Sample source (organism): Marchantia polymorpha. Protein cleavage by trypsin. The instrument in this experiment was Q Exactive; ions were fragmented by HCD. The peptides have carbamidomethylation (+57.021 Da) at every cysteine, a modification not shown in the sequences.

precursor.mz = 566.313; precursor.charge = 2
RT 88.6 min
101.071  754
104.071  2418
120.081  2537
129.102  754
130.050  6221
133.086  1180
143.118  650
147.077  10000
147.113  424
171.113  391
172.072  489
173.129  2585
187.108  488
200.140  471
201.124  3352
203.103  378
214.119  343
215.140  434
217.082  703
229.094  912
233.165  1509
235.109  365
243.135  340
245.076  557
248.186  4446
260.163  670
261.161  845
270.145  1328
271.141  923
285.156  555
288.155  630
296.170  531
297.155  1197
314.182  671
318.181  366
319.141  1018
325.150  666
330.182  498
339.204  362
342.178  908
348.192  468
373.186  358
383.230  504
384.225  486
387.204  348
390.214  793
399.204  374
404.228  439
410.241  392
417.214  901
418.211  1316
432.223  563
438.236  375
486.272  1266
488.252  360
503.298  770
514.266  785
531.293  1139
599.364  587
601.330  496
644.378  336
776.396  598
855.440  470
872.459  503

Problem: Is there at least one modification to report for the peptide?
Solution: No reportable modification.

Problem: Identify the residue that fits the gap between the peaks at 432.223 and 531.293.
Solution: The distance between the peaks is 99.070, which fits the residue mass of valine (V), 99.068.

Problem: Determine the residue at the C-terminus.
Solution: It is glutamine (Q).

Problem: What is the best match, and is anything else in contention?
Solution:
1. IFGNVIGNGLQ: 99%

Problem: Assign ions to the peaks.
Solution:
imm Q	101.071
imm F	120.081
y(1)-NH3	130.050
y(1)	147.077
internal GNG	229.094
a(2)	233.165
y(2)-NH3	243.135
y(2)	260.163
b(2)	261.161
internal GNV	271.141
internal IGN	285.156
b(3)	318.181
internal FGN	319.141
internal IGNG	342.178
internal GNVI	384.225
a(4)	404.228
internal FGNV	418.211
b(4)	432.223
y(5)	488.252
a(5)	503.298
b(5)-NH3	514.266
b(5)	531.293
y(6)	601.330
b(6)	644.378
b(9)-NH3	855.440
b(9)	872.459

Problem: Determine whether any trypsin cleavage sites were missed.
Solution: None.

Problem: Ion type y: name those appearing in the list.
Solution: y1, y2, y5 and y6.